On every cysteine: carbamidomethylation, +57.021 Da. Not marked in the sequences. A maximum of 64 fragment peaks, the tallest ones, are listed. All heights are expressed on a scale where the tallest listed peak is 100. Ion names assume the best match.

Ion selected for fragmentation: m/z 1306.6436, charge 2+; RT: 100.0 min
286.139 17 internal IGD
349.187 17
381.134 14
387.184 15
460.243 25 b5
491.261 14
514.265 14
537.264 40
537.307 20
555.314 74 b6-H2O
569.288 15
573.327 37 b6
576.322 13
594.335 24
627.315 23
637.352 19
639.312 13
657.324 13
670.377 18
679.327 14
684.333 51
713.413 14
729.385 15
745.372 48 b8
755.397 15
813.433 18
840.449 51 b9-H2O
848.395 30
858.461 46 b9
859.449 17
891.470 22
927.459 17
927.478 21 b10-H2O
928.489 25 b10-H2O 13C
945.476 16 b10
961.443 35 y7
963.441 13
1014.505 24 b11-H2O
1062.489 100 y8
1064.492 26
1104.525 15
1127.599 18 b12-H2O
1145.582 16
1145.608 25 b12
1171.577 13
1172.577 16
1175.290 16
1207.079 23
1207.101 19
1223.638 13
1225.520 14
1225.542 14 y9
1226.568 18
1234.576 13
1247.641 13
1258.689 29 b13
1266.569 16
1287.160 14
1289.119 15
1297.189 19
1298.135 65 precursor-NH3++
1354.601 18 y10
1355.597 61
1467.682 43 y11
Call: SIASTIGDLSSLLEYTDYFNQFK (strong)
Elemental formula: C119H178N26O40 | Monoisotopic mass: 2611.2694 Da | Explained intensity: 47% | Cleavages seen: 10 of 22 | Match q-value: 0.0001 | Order taken from the database: S1-T5, G7-D8, S11-L12, D17-K23

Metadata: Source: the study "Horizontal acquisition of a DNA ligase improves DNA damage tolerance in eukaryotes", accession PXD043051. Organism(s): Adineta vaga. Recorded for this sample: material: whole animal soluble protein extract. Digested with trypsin. Note that the instrument was timsTOF Pro.